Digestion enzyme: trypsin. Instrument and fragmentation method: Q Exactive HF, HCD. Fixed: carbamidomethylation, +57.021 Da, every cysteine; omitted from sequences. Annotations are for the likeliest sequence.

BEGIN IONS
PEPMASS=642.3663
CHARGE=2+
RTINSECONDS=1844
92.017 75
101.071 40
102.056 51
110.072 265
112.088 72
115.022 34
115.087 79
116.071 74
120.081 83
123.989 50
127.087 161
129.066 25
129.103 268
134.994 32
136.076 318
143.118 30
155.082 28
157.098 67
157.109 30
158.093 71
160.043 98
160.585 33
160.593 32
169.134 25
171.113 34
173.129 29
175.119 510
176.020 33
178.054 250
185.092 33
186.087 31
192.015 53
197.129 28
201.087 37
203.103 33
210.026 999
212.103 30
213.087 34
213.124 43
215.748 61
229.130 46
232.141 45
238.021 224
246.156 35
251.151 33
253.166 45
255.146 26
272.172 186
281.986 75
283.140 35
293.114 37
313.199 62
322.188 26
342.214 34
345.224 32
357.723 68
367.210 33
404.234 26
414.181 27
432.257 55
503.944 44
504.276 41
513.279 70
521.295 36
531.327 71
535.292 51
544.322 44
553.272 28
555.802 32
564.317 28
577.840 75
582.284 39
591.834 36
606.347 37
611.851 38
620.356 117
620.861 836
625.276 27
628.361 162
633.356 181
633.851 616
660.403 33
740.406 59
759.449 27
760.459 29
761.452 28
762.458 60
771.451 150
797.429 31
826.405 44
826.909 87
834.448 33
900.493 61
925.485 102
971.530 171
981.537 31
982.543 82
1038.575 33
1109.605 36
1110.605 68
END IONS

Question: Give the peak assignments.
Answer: 175.119 [y1 +R]; 246.156 [y2 +A]; 544.322 [y5 +GQL]; 771.451 [y8 +GAV]; 900.493 [y9 +E]; 971.530 [y10 +A]; 564.317 [y11++ +R]; 157.098 [b1 +(+43.01)-L]; 313.199 [b2 +R]; 513.279 [b4 +AE]; 740.406 [b7 +GAV]; 797.429 [b8 +G]; 925.485 [b9 +Q]; 1038.575 [b10 +L]; 1109.605 [b11 +A]; 157.109 [y1-H2O]; 158.093 [y1-NH3]; 229.130 [y2-NH3]; 342.214 [y3-NH3]; 1110.605 [y11-NH3]; 555.802 [y11-NH3++]; 367.210 [b3-NH3]; 553.272 [b5-NH3]; 129.103 [a1]; 633.356 [parent-H2O++]; 633.851 [parent-NH3++]; 101.071 [immonium Q]; 102.056 [immonium E]; 112.088 [immonium R-NH3]

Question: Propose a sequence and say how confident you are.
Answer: (+43.01)-LRAEGAVGQLAR, 85%

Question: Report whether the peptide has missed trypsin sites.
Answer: 1; cleavage was missed after R2.

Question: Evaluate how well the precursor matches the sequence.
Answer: The error is +5.8 ppm, given a calculated m/z of 642.3626.

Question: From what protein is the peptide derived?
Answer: (Glutamate-ammonia-ligase) adenylyltransferase, subunit B (glnEb, A0A0S4KTV8), residues 335 to 346.